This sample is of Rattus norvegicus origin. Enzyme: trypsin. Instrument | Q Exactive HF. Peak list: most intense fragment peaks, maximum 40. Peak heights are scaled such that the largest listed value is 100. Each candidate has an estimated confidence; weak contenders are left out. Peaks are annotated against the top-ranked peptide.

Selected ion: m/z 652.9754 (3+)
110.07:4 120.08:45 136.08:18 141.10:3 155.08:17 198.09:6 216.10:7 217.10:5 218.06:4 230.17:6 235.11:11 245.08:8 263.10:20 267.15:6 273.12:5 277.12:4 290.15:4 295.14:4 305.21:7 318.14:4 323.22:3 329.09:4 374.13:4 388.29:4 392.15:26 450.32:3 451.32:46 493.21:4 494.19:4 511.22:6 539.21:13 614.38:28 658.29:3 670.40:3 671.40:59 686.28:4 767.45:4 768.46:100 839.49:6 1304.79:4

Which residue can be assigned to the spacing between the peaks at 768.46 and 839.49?
That is a gap of 71.03, so it matches alanine (A) (residue mass 71.04).

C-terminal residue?
K, that is, lysine.

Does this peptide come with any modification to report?
Yes, carbamidomethylation on C9 and a TMTpro tag on K14.

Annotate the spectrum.
451.32,y1 +K(+304.21)
614.38,y2 +Y
671.40,y3 +G
768.46,y4 +P
839.49,y5 +A
263.10,b2 +FD
392.15,b3 +E
539.21,b4 +F
686.28,b5 +F
374.13,b3-H2O
235.11,a2
511.22,a4
658.29,a5
155.08,int(PG)
198.09,int(SQ-H2O)
216.10,int(SQ)
218.06,int(GC(+57.02))
245.08,int(DE)
267.15,int(FF-CO)
273.12,int(SQG)
277.12,int(EF)
295.14,int(FF)
318.14,int(PGY)
120.08,F immonium
136.08,Y immonium
305.21,intact tag

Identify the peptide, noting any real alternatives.
FDEFFSQGC(+57.02)APGYK(+304.21) (prob. 0.99)